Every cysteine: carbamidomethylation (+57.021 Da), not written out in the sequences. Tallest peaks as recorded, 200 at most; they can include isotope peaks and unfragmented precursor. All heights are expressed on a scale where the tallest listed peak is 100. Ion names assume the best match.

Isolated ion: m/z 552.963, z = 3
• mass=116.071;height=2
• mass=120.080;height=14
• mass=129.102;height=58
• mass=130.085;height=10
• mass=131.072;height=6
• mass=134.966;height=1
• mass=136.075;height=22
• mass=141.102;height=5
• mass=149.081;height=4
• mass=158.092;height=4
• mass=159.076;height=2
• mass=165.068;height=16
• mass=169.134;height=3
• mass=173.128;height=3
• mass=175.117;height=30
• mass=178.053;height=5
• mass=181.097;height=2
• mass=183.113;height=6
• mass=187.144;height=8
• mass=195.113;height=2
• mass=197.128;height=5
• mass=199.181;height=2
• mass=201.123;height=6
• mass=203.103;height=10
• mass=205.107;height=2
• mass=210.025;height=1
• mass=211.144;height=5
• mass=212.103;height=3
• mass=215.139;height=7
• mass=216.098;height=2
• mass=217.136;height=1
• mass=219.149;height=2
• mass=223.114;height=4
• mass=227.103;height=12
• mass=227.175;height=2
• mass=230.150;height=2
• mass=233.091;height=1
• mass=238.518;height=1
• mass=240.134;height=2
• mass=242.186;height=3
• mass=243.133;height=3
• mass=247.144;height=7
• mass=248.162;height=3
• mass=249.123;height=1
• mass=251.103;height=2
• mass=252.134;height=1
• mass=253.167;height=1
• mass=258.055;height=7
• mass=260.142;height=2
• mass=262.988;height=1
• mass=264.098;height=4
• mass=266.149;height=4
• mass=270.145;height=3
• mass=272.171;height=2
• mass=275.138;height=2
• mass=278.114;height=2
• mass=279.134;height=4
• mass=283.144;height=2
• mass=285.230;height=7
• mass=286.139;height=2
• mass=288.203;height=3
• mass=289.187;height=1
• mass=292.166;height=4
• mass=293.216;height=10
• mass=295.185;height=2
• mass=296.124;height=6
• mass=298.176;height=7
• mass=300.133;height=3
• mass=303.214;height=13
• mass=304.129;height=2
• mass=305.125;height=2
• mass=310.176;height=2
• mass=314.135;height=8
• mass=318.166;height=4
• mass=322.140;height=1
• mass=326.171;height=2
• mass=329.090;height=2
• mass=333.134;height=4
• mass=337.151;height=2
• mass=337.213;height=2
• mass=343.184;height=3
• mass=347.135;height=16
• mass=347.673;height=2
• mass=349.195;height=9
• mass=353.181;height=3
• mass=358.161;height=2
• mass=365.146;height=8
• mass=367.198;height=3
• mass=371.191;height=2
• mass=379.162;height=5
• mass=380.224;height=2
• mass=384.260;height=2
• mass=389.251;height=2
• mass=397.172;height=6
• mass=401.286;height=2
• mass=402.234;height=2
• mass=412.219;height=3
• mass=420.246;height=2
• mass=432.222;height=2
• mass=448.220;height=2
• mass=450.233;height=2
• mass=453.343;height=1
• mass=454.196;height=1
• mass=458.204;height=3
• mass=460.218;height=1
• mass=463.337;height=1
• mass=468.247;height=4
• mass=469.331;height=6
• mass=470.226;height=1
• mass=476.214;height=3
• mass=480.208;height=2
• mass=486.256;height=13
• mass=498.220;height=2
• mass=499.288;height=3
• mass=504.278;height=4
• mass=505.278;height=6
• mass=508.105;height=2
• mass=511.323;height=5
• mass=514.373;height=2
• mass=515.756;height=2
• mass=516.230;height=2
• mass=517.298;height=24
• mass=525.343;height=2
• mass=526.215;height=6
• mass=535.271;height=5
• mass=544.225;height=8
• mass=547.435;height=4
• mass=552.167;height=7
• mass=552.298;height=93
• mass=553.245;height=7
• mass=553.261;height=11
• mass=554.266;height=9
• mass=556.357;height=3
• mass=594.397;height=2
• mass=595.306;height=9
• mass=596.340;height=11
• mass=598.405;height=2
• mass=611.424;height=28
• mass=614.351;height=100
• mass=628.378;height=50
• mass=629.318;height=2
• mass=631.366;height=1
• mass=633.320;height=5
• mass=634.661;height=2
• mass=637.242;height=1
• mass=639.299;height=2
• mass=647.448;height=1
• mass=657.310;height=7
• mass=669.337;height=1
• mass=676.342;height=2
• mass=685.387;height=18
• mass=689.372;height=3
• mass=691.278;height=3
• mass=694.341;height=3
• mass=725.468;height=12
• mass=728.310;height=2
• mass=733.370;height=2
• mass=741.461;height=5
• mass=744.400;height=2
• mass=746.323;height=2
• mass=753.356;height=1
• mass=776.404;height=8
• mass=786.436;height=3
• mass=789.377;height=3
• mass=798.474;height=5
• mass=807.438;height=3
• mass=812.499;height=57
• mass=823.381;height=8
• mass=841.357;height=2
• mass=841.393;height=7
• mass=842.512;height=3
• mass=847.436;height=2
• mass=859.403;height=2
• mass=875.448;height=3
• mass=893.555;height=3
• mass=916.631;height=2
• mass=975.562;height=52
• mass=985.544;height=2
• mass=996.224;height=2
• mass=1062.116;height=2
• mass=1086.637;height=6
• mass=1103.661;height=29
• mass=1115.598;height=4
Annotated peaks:
y6: 614.351
y1-H2O: 129.102
y5: 517.298
y7: 685.387
y6-H2O: 596.340
b2: 203.103
y1-NH3: 130.085
PESTE internal: 544.225
PES internal: 314.135
b3-H2O: 298.176
PESTEL internal: 657.310
b8-H2O: 841.393
PES-H2O internal: 296.124
y8: 798.474
APP internal: 266.149
PPATT internal: 468.247
y11: 1115.598
PAT internal: 270.145
PPAT internal: 367.198
y2: 248.162
y5-H2O: 499.288
y4: 420.246
PATT internal: 371.191
y2-H2O: 230.150
b6: 629.318
y4-H2O: 402.234
b8: 859.403
y2-NH3++: 116.071
PAT-H2O internal: 252.134
Candidate: TTIPESTELAPPATTK
Match probability: 0.99
Mods: none
Calculated monoisotopic mass: 1655.8618 Da
Share of listed intensity explained: 26%
Bond coverage: 9 of 15
Protein: Plastid ribosomal protein L19 (LOC112276428, A0A2K1IGI8)
Protein positions: 96-111
Measured neutral mass: 1655.867 Da
Order not fixed by the main ion series: I3-E5, T7-E8, A13-T14, T15-K16
Likely also present: KYSNPLILR/2 at m/z 552.33, with y2 288.203, b2 292.166, y3 401.286, y4 514.373, y5 611.424, y6 725.468, y7 812.499, y8 975.562

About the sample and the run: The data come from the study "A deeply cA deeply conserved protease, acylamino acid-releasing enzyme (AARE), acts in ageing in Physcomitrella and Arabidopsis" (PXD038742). The sample: organism: Physcomitrella patens. Proteins were cut into peptides with trypsin. Instrument: Q Exactive.